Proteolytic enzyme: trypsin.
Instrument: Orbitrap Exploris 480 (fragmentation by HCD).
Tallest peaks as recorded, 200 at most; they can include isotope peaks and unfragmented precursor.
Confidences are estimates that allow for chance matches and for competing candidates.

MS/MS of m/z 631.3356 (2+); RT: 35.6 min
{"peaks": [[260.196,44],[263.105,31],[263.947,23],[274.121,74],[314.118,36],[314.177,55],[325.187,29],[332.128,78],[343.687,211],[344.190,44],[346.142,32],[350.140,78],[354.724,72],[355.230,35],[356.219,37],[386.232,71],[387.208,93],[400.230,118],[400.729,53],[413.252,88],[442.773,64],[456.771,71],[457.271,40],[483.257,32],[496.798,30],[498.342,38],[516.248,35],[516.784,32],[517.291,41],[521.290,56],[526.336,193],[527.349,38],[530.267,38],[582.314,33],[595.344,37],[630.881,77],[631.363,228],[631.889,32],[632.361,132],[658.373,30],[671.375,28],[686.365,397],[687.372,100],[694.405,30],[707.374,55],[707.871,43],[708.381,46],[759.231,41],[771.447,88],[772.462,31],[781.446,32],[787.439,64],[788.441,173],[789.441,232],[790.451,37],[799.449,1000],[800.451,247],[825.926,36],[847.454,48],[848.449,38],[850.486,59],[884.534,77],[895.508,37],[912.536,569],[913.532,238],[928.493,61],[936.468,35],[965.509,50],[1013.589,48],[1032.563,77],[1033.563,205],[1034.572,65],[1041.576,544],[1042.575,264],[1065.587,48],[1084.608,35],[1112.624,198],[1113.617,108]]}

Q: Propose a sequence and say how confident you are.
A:
  KGQVLC[Carbamidomethyl]IIEAM (0.99)

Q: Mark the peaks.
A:
mz,ion
350.140,y3
413.252,b4
526.336,b5
686.365,b6
343.687,b6 2+
799.449,b7
400.230,b7 2+
912.536,b8
456.771,b8 2+
1041.576,b9
521.290,b9 2+
1112.624,b10
332.128,y3-H2O
781.446,b7-H2O
895.508,b8-NH3
498.342,a5
658.373,a6
884.534,a8
1013.589,a9
274.121,internal LC[Carbamidomethyl]
356.219,internal IIE
387.208,internal LC[Carbamidomethyl]I
516.248,internal C[Carbamidomethyl]IIE
344.190,b6 2+ 13C
400.729,b7 2+ 13C
457.271,b8 2+ 13C
687.372,b6 13C
800.451,b7 13C
913.532,b8 13C
1042.575,b9 13C

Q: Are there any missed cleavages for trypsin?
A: 1 (after K1).

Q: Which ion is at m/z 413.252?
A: m/z 413.252 is due to b4, that is, the first 4 residues (KGQV), charge 1+.